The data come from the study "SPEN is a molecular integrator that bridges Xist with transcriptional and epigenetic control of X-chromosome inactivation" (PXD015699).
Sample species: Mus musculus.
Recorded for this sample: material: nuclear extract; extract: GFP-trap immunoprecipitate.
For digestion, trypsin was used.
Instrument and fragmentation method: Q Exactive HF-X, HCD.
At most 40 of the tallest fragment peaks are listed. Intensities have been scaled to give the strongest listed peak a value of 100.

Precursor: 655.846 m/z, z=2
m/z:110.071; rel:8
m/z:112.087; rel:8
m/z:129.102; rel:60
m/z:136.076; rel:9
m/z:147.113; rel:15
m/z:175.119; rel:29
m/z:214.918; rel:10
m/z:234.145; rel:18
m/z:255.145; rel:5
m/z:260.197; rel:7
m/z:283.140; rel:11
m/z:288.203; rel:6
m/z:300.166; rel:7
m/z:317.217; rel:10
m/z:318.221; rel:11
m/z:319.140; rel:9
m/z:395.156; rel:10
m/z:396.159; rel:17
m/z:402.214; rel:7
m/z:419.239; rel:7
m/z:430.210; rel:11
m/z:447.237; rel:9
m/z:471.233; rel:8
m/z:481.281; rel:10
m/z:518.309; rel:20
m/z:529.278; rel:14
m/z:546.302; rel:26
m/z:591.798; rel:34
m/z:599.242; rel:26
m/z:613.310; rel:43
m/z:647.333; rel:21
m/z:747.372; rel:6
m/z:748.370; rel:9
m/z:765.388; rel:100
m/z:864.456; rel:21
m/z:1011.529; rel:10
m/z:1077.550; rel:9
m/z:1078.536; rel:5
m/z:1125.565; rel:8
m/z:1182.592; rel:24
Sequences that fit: {"KGNFVPYRDSK": "99%"}
Mods: none; Chemical formula: C59H91N17O17; Residues the ladder does not order: P6-D9
Peak assignments: imm(R-NH3) at 112.087 | y1-H2O at 129.102 | imm(Y) at 136.076 | y1 at 147.113 | y2 at 234.145 | b3-NH3 at 283.140 | b3 at 300.166 | internal GNF at 319.140 | a4 at 419.239 | b4-NH3 at 430.210 | b4 at 447.237 | a5 at 518.309 | b5-NH3 at 529.278 | b5 at 546.302 | y10^2 at 591.798 | prec-NH3^2 at 647.333 | y6-H2O at 747.372 | y6-NH3 at 748.370 | y6 at 765.388 | y7 at 864.456 | y8 at 1011.529 | b9 at 1077.550 | y9 at 1125.565 | y10 at 1182.592